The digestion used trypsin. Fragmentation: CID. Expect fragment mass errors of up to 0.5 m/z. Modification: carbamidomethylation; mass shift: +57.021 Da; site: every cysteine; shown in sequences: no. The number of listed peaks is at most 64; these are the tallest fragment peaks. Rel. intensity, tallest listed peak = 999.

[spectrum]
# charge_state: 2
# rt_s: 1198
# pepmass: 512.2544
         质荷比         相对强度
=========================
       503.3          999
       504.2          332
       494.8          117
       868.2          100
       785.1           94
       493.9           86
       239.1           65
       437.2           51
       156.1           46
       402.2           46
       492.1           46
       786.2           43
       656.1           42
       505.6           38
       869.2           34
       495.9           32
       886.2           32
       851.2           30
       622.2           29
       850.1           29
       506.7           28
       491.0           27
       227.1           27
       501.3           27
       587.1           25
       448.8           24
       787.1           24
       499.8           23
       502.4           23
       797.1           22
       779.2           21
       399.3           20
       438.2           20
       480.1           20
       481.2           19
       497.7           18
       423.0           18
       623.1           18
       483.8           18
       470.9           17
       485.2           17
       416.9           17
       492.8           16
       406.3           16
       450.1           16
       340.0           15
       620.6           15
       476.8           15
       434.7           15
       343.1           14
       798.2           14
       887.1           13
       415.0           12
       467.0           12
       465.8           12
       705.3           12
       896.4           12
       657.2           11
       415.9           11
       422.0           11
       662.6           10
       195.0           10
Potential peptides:
- HTYGQPLAH (very high, 99%)
PTMs: none
Calculated mass: 1022.4934 Da
Share of listed intensity explained: 55%
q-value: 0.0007
Precursor neutral mass: 1022.494 Da
Peptide ends: one end was not made by the enzyme
Order not shown by the fragments: H1-T2, G4-Q5, P6-L7
Interpreted peaks: 156.1 [y1] | 227.1 [y2] | 239.1 [b2] | 402.2 [b3] | 437.2 [y4] | 438.2 [y4 13C] | 503.3 [p-H2O++] | 587.1 [b5] | 622.2 [y6] | 779.2 [b7-H2O] | 785.1 [y7] | 786.2 [y7 13C] | 797.1 [b7] | 798.2 [b7 13C] | 851.2 [b8-NH3] | 868.2 [b8] | 869.2 [b8 13C]